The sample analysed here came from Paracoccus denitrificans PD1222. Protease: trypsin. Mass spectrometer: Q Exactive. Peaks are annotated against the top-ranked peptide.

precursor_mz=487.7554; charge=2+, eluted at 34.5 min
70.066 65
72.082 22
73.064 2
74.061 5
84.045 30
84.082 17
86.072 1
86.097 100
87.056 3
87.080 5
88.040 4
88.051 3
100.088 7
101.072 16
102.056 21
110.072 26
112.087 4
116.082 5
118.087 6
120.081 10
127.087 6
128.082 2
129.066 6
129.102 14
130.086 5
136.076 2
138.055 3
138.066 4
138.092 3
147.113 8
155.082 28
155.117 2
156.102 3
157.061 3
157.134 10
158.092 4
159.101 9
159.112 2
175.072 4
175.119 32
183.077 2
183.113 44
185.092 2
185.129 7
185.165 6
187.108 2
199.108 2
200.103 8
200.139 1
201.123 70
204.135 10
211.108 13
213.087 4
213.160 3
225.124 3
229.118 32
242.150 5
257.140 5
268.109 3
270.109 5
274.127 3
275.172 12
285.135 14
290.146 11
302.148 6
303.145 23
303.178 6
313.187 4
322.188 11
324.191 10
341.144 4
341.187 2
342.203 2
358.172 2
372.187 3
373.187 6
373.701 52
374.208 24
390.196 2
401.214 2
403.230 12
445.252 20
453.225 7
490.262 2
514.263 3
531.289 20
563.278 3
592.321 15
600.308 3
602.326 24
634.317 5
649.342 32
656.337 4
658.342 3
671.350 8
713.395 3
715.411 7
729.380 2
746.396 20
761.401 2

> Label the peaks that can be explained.
70.066 (imm P) | 86.097 (imm L/I) | 88.040 (imm D) | 101.072 (AG-CO internal) | 112.087 (imm R-NH3) | 120.081 (imm F) | 127.087 (PG-CO internal) | 129.066 (AG internal) | 155.082 (PG internal) | 158.092 (y1-NH3) | 175.119 (y1) | 185.092 (DP-CO internal) | 200.103 (AAG internal) | 201.123 (a2) | 211.108 (b2-H2O) | 213.087 (DP internal) | 229.118 (b2) | 270.109 (DPG internal) | 302.148 (PGF internal) | 303.178 (y3) | 373.187 (PGFA internal) | 373.701 (y8^2) | 445.252 (y5) | 592.321 (y6) | 649.342 (y7) | 746.396 (y8)

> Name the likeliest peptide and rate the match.
LDPGFAAGAR
Assignment confidence: high, 99%

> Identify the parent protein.
tRNA pseudouridine synthase A (truA, A1AZF2), residues 38 to 47.